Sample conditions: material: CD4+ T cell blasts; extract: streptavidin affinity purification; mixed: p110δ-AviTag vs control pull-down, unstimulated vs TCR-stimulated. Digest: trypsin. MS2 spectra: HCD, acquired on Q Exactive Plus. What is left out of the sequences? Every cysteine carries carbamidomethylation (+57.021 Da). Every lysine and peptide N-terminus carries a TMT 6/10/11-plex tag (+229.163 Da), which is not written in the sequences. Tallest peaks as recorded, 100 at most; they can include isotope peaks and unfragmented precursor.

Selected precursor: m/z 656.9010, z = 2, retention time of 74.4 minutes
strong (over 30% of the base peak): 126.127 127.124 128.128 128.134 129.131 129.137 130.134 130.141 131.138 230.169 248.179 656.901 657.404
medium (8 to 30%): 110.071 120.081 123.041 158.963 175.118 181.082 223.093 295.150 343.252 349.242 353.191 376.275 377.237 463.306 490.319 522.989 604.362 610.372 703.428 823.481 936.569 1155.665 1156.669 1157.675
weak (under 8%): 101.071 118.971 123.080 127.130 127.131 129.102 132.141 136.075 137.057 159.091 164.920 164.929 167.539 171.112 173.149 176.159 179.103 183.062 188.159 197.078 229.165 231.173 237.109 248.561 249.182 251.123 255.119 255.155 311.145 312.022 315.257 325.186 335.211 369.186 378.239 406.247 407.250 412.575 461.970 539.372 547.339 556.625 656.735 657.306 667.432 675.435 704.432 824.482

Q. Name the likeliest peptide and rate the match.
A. FLGGVFSK
Match probability: 99%
Next best: none

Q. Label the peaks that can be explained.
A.
mz,ion
120.081,Imm-F
126.127,reporter
127.124,reporter
127.130,reporter
127.131,reporter
128.128,reporter
128.134,reporter
129.131,reporter
129.137,reporter
130.134,reporter
130.141,reporter
131.138,reporter
132.141,reporter iso1
230.169,intact tag
231.173,intact tag iso1
349.242,a1
376.275,y1
377.237,b1
378.239,b1 iso1
463.306,y2
490.319,b2
547.339,b3
604.362,b4
610.372,y3
656.901,precursor^2+
657.404,precursor^2+ iso1
675.435,a5
703.428,b5
704.432,b5 iso1
823.481,y6
824.482,y6 iso1
936.569,y7

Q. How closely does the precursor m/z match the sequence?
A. Computed m/z 656.9051, giving -6.2 ppm error.

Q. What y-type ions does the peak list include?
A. y1, y2, y3, y6 and y7.

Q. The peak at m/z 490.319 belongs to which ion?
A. m/z 490.319 is due to b2, that is, the first 2 residues (FL), charge 1+.

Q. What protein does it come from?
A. PR domain zinc finger protein 10 (Prdm10, Q3UTQ7), residues 211 to 218.